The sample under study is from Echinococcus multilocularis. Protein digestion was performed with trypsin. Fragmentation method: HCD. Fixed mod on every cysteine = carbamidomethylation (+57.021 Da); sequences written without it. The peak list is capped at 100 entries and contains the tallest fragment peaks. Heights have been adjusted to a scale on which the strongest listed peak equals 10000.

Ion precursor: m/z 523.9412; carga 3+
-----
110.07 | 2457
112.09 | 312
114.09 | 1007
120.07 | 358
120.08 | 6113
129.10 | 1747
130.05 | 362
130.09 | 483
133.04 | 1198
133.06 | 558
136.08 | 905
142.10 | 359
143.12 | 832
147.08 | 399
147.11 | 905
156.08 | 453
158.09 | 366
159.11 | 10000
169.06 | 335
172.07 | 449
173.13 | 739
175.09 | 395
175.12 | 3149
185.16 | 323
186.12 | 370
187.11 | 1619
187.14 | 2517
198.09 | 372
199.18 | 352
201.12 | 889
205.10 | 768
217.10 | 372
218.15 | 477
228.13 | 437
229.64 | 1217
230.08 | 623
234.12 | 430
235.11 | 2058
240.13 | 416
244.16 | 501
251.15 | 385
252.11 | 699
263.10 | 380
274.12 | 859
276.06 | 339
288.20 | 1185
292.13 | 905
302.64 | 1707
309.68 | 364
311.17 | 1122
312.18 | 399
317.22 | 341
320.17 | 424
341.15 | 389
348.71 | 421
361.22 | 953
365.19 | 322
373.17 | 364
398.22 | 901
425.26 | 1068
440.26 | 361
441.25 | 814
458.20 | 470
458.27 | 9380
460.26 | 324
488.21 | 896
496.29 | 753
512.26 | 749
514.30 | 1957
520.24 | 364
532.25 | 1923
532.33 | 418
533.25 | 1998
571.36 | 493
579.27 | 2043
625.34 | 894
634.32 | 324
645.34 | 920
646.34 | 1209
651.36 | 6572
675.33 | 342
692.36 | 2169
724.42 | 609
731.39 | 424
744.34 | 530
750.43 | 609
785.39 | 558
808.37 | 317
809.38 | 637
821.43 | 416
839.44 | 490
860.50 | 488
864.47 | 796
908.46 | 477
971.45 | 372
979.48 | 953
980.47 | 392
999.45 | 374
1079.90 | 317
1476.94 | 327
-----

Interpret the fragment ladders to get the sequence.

Precursor neutral mass is 1568.802 Da (m/z 523.9412, charge state 3+).

y ladder (C-terminus first), start = water + proton (19.018):
y1 175.12: +156.10 = R
y3 361.22: +186.10 = possibly S + V (order not shown)
y4 458.27: +97.05 = P
y5 571.36: +113.09 = L/I
y6 731.39: +160.03 = C(+57.02)
From the last y ion to the whole peptide (MH+): 838.42 = a gap that this step does not resolve

Reading the b ions from the N-terminus, with a proton (1.007) as the start:
b 398.22: +397.21 = a gap that this step does not resolve
b 512.26: +114.04 = N
b 625.34: +113.08 = L/I
b 724.42: +99.08 = V
b 839.44: +115.02 = D

The steps fix (397.21 Da)NLVDCLP(186.10 Da)R, where a mass stands for residues that they leave open. L stands for leucine or isoleucine, which have the same mass.

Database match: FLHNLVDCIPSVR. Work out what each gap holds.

The gap of 397.21 is FLH, calculated 397.211.
The gap of 186.10 is SV, calculated 186.100.
Total: 1568.813 Da calculated, 1568.802 Da from the precursor.

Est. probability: 90%
Labelled peaks: 110.07 imm. H | 112.09 imm. R-NH3 | 120.08 imm. F | 133.04 imm. C(cam) | 158.09 y1-NH3 | 175.12 y1 | 229.64 y4^2 | 361.22 y3 | 365.19 internal LHN | 398.22 b3 | 440.26 y4-H2O | 441.25 y4-NH3 | 458.27 y4 | 512.26 b4 | 571.36 y5 | 625.34 b5 | 646.34 y11-H2O^2 | 724.42 b6 | 731.39 y6 | 821.43 b7-H2O | 839.44 b7